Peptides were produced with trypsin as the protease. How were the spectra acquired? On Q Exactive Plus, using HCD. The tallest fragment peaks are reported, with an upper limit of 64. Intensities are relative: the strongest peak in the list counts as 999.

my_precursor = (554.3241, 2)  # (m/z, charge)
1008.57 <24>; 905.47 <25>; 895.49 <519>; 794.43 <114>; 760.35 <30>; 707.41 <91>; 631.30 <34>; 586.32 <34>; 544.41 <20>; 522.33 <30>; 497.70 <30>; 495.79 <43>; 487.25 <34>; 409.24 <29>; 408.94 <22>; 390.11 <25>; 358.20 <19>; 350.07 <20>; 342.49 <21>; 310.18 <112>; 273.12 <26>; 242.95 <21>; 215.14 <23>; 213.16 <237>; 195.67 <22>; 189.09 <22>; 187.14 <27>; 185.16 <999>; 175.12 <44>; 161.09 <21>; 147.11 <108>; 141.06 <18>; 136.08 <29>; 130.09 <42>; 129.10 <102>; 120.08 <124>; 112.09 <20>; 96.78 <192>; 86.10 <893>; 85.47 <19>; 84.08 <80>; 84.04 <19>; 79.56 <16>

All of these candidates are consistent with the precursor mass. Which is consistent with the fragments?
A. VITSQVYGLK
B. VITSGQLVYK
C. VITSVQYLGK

B, namely VITSGQLVYK.

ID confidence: confident, 99%
Assigned peaks: Q-NH3 immonium (84.04), K-NH3 immonium (84.08), L/I immonium (86.10), y1-H2O+ (129.10), y1-NH3+ (130.09), Y immonium (136.08), y1+ (147.11), int. TS-CO (161.09), a2+ (185.16), int. IT-CO (187.14), int. TS (189.09), b2+ (213.16), int. IT (215.14), int. SGQ (273.12), y2+ (310.18), y3+ (409.24), y9-H2O++ (495.79), y4+ (522.33), b6+ (586.32), y6+ (707.41), y7+ (794.43), y8+ (895.49), y9+ (1008.57)